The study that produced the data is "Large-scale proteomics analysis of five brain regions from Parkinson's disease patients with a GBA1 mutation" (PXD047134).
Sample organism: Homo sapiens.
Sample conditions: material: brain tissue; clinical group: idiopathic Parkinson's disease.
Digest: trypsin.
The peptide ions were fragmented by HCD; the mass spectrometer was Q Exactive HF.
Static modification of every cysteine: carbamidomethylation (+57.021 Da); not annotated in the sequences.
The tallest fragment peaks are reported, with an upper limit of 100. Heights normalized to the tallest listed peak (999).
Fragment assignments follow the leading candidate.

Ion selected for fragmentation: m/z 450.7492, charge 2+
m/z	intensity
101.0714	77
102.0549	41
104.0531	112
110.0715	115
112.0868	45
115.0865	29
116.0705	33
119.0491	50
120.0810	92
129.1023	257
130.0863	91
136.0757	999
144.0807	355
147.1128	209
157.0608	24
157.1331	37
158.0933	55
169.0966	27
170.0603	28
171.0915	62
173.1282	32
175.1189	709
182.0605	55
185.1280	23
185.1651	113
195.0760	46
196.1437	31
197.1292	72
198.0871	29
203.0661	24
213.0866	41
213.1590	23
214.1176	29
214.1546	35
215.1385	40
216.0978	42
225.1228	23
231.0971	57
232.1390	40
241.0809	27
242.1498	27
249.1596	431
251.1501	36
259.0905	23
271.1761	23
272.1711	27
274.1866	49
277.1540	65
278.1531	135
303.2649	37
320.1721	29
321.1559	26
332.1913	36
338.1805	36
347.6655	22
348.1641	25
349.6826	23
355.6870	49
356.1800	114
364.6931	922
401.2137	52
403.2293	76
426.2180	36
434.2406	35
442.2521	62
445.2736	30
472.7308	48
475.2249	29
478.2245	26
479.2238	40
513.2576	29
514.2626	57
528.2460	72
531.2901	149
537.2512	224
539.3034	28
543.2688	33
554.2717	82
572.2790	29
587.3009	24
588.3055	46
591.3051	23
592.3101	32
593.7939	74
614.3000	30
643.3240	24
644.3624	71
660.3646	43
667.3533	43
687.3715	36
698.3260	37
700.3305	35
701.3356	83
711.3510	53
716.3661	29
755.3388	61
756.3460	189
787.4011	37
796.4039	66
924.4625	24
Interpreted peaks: 101.0714 Q immonium; 112.0868 R-NH3 immonium; 157.1331 a2; 158.0933 y1-NH3; 175.1189 y1; 185.1280 b2; 232.1390 y2; 349.6826 y6-H2O²⁺; 475.2249 y4; 588.3055 y5; 716.3661 y6; 787.4011 y7
Candidates, best first:
#1 IAQLQDGR (fairly high)
Modified residues: none; Molecular formula: C37H65N13O13; Monoisotopic mass: 899.4825 Da; Intensity explained: 13%; Backbone bonds with an ion: 6 of 7; Protein: Transmembrane protein 132B (TMEM132B, Q14DG7); Taxon: Homo sapiens
Probably mixed in: IVNTQEQLNHR (3+, m/z 451.24): 213.1590 b2; 426.2180 y3; 539.3034 y4; 796.4039 y6; 924.4625 y7